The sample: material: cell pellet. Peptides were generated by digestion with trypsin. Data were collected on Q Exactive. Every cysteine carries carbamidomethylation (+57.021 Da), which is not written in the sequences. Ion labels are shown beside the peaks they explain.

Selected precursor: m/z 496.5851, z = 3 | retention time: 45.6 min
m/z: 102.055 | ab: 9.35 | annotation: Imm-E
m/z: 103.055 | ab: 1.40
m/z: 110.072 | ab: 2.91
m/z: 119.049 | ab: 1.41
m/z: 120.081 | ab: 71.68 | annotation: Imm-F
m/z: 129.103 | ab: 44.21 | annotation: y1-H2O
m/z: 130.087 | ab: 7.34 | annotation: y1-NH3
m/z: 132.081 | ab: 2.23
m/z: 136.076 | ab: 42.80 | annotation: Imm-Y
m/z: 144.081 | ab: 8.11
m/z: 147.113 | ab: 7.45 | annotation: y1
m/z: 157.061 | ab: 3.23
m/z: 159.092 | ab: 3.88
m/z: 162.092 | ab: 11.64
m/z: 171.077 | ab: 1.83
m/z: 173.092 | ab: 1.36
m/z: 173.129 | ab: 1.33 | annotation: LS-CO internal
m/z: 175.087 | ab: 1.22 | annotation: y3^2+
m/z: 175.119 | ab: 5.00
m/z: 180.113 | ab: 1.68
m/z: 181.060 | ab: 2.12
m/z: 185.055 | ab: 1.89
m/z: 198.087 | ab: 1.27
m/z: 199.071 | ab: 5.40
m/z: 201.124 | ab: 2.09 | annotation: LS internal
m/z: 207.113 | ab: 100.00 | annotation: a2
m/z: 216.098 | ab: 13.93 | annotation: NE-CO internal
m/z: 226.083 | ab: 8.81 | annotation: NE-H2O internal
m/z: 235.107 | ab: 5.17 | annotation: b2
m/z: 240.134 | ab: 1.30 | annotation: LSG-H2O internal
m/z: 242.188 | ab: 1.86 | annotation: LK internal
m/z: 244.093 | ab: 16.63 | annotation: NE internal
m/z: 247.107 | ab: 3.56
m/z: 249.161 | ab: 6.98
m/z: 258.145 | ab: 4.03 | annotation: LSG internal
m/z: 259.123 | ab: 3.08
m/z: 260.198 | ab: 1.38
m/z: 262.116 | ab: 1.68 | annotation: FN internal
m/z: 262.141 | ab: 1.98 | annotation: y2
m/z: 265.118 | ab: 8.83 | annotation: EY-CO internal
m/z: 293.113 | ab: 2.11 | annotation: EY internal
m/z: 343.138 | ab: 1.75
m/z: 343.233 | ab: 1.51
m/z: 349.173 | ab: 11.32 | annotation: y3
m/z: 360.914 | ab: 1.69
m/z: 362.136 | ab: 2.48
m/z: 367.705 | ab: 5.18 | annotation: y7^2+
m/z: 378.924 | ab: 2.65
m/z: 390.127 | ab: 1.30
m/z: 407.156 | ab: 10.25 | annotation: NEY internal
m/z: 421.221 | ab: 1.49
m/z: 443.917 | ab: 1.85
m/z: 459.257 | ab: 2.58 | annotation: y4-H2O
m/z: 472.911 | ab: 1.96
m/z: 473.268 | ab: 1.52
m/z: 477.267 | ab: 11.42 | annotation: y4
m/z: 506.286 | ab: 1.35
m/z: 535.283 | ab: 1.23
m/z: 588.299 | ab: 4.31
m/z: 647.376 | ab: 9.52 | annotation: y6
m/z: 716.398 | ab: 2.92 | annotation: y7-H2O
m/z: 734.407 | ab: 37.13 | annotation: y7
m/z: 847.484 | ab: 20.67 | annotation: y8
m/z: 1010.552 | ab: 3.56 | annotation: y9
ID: SFNEYLSGLKSDK
Reliability: 0.99
Modifications: none | Chemical formula: C66H102N16O23 | Calculated monoisotopic mass: 1486.7304 Da | Precursor mass error: +2.1 ppm | Explained intensity: 83% | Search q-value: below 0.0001 | Residues whose order the peaks leave open: S1-F2, N3-E4, G8-L9